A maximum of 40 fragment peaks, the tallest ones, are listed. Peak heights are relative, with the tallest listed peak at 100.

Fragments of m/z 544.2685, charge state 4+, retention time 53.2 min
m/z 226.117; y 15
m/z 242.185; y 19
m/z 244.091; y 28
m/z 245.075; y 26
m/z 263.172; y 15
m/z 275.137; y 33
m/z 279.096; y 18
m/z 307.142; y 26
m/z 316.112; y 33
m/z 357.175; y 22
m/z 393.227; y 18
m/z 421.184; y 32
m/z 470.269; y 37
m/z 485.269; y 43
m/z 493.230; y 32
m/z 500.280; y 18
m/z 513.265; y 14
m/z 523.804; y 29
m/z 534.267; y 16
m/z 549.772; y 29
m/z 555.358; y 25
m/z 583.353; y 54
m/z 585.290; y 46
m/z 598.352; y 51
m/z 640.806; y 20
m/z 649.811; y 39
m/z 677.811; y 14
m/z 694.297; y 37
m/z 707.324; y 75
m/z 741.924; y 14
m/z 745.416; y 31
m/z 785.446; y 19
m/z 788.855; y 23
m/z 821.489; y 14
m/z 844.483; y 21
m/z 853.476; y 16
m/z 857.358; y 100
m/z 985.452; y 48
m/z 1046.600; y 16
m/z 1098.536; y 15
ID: LKDGALYDEALKYC[+57.0215]INC[+57.0215]K (prob. 99%)
Chemical formula: C95H152N24O30S2
Monoisotopic mass: 2173.0548 Da
Error: -4.5 ppm
Measured neutral mass: 2173.045 Da
Order not shown by the fragments: L1-K2, D3-A5, C17-K18
Fragment matches: b_2 242.185, internal DGA 244.091, internal DE 245.075, internal YD 279.096, y_2 307.142, internal DEA 316.112, internal DGAL 357.175, y_3 421.184, b_5 485.269, y_7(2+) 493.230, y_4 534.267, y_8(2+) 549.772, y_9(2+) 585.290, b_6 598.352, y_10-18(2+) 640.806, y_10(2+) 649.811, y_5 694.297, y_11(2+) 707.324, y_12(2+) 788.855, y_6 857.358, y_7 985.452, y_8 1098.536

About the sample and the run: Protein cleavage by trypsin. Instrument and fragmentation method: Orbitrap Fusion Lumos, HCD.